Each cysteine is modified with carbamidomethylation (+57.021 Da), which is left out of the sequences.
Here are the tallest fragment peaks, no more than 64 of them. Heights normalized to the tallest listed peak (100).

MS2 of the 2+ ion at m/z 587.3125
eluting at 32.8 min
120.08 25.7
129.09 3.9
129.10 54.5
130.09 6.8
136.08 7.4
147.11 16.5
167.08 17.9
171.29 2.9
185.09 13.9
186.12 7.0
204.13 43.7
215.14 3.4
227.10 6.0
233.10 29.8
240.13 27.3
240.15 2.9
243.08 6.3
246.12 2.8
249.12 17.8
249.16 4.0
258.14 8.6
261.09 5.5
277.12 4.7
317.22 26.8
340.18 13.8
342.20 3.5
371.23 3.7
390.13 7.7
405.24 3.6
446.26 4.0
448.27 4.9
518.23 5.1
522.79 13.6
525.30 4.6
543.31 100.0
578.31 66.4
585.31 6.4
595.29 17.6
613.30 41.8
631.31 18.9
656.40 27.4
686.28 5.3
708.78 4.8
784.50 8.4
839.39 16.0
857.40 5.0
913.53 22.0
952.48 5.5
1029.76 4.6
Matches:
  EMEKIPEIGK 99%
Elemental formula: C51H88N12O17S
Mass error: -0.6 ppm
Share of listed intensity explained: 80%
Taxon: Homo sapiens
Residues whose order the peaks leave open: none
Explained peaks: 129.10 (y1-H2O) | 130.09 (y1-NH3) | 147.11 (y1) | 186.12 (y2-H2O) | 204.13 (y2) | 227.10 (internal PE) | 233.10 (a2) | 240.13 (internal EK-H2O) | 243.08 (b2-H2O) | 258.14 (internal EK) | 261.09 (b2) | 317.22 (y3) | 340.18 (internal IPE) | 371.23 (internal EKI) | 390.13 (b3) | 446.26 (y4) | 448.27 (y8-H2O^2) | 518.23 (b4) | 522.79 (y9^2) | 525.30 (y5-H2O) | 543.31 (y5) | 578.31 (precursor-H2O^2) | 613.30 (b5-H2O) | 631.31 (b5) | 656.40 (y6) | 784.50 (y7) | 839.39 (b7-H2O) | 857.40 (b7) | 913.53 (y8) | 952.48 (b8-H2O)

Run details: Organism: Homo sapiens. Peptides were fragmented with HCD.